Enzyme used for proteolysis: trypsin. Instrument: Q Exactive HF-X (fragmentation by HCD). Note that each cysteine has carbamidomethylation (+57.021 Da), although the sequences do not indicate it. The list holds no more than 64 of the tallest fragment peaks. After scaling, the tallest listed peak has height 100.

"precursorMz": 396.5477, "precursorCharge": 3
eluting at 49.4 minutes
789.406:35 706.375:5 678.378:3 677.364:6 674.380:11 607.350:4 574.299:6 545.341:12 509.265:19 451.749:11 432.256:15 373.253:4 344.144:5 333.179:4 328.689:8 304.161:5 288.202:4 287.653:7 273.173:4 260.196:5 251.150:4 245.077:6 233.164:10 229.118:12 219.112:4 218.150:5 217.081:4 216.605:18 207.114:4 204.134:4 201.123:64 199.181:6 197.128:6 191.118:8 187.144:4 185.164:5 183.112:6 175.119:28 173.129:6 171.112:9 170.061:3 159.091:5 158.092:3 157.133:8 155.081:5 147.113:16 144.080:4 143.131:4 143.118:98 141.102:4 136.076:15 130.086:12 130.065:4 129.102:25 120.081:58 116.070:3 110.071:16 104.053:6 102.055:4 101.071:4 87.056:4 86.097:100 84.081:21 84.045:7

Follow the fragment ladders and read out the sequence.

Given a precursor m/z of 396.5477 and a charge of 3+, the neutral mass equals 1186.621 Da.

y fragments, read from the C-terminus, starting with one water and one proton (19.018):
y1 175.119: +156.101 = R
y2 304.161: +129.042 = E
y3 432.256: +128.095 = K
y4 545.341: +113.085 = L/I
y5 674.380: +129.039 = E
y6 789.406: +115.026 = D
Going from the last y ion to the whole peptide (MH+): 398.22 = an unread stretch

These singly charged ions give only part of the sequence: [398.22]DELKER. I and L are not distinguished.

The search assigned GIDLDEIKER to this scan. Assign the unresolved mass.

398.22: GIDL, 398.217 by calculation
The whole peptide comes to 1186.619 Da, against 1186.621 measured.

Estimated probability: 99%
Ion assignments:
ion	m/z
imm(E-H2O)	84.045
imm(K-NH3)	84.081
imm(L/I)	86.097
imm(E)	102.055
a2	143.118
y1-NH3	158.092
b2	171.112
y1	175.119
internal ID-CO	201.123
internal DE-CO	217.081
internal ID	229.118
internal DE	245.077
y4++	273.173
y2	304.161
y5-H2O++	328.689
internal DLD	344.144
y3	432.256
y7++	451.749
y8++	509.265
y4	545.341
y5	674.380
y6	789.406